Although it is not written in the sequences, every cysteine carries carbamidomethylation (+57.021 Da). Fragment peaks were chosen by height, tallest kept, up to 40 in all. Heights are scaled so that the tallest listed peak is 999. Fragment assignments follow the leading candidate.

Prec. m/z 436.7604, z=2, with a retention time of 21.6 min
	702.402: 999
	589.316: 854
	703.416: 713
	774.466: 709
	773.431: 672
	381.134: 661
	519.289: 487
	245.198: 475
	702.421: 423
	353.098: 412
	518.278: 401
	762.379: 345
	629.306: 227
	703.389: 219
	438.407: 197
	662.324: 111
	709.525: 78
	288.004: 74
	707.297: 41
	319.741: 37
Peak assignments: 518.278 is y4 | 589.316 is y5 | 702.402 is y6 | 773.431 is y7
First choice: VAIAIEEK
Estimated probability: 98%
Chemical formula: C39H69N9O13
Theoretical neutral mass: 871.5015 Da
Precursor error: +5.5 ppm
Explained intensity: 36%
Bond coverage: 4 of 7
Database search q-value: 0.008
From protein: NADH dehydrogenase [ubiquinone] 1 beta subcomplex subunit 7 (CHLRE_06g278188v5, Q6UKY7)
Position in protein: 71-78
Organism: Chlamydomonas reinhardtii
Order not shown by the fragments: I5-K8

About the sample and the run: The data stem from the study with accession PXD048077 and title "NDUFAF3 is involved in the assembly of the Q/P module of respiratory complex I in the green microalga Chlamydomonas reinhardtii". The material is from Chlamydomonas reinhardtii. Experimental condition: material: purified mitochondria; extract: immunoprecipitation eluate. The protein sample was treated with trypsin for digestion. Spectrometer: Q Exactive.